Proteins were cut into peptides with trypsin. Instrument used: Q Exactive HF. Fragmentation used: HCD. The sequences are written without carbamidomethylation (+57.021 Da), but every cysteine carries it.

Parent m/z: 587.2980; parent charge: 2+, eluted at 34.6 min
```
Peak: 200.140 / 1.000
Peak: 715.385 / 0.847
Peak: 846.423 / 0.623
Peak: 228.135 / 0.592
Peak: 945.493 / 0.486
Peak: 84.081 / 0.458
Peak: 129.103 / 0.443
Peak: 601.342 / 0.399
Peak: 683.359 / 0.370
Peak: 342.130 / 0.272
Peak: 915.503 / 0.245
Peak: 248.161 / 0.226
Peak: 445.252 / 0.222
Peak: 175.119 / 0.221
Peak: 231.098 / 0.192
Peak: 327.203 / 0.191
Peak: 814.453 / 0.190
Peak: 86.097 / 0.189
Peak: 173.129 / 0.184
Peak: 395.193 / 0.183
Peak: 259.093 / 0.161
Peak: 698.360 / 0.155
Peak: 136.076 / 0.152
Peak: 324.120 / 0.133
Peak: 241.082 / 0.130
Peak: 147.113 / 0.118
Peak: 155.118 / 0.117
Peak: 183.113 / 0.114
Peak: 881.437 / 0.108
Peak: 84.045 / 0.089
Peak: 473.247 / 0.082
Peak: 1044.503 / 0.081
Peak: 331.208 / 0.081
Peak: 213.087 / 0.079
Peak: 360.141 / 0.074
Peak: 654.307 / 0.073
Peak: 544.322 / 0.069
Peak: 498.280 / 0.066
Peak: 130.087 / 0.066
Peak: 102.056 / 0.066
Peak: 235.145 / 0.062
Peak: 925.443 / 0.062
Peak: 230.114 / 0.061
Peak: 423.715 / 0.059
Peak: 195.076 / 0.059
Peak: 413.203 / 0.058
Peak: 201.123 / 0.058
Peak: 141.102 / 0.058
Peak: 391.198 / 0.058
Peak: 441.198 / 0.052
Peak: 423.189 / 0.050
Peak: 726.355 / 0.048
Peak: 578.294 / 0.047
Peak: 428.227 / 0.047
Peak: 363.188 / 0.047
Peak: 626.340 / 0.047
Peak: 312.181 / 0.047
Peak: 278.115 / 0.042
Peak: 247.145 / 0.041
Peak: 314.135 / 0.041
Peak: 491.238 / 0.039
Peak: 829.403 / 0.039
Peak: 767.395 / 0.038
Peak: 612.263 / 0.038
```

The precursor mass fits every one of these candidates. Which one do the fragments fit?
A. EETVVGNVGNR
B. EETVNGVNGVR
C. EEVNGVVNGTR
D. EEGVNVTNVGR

Candidate B. b and y ions matched: 7 for A, 10 for B, 3 for C and 5 for D.

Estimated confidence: 99%
Peak annotations:
  175.12 y1
  331.21 y3
  445.25 y4
  544.32 y5
  601.34 y6
  715.39 y7
  814.45 y8
  915.50 y9
  259.09 b2
  360.14 b3
  428.23 y4-NH3
  698.36 y7-NH3
  241.08 b2-H2O
  342.13 b3-H2O
  441.20 b4-H2O
  612.26 b6-H2O
  102.06 a1
  231.10 a2
  578.29 prec-H2O 2+
  84.05 Imm-E-H2O
Probable co-eluting peptide: KYNLYQDTK [z=2] - y1 147.11, y2 248.16, y3 363.19, y5 654.31, y6 767.40, y7 881.44, b7 925.44, y8 1044.50